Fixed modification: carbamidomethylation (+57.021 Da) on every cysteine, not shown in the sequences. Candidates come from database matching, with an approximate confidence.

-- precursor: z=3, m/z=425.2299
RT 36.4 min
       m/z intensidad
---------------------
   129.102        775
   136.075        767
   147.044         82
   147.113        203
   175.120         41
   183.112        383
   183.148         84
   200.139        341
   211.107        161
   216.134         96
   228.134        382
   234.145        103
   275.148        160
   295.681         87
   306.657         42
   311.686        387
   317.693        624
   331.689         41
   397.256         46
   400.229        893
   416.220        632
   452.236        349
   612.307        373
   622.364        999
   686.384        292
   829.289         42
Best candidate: TGRHPLPDPQR, 0.99
Mods: none
Precursor error: -0.7 ppm
Cleavages seen: 5 of 10
Peak annotations:
400.229  y3
612.307  y5
452.236  b4
275.148  b5^2+
306.657  y5^2+
175.120  y1
331.689  b6^2+

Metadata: Organism(s): Pseudomonas putida KT2440. The sample: strain: PaW85 (KT2440 isogenic); material: whole cells; genotype: wild type; medium: M9 glucose + casamino acids; time: mid-log phase. Proteins were cut into peptides with trypsin. Instrument = LTQ Orbitrap XL.